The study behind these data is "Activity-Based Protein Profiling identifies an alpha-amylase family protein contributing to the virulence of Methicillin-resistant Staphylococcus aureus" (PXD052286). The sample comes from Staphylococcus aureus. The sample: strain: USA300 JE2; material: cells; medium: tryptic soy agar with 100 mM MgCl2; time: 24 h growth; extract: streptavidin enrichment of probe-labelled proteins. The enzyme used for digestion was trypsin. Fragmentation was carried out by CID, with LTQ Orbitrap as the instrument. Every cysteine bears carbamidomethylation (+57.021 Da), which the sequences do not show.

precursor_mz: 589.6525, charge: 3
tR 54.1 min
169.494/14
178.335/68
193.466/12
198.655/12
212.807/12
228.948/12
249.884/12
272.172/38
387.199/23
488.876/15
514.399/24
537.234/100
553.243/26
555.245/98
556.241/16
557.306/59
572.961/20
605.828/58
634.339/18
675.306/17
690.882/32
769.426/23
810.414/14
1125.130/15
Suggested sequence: EVILQWLEQAGIDPR
Estimated confidence: 45%
Next best: EVIIQWLEQAGIDPR (45%)
Leucine and isoleucine cannot be told apart here.
Neutral mass: 1765.936 Da
Fragment assignments (best match):
  272.172 y2
  387.199 y3
  557.306 y5
  769.426 b6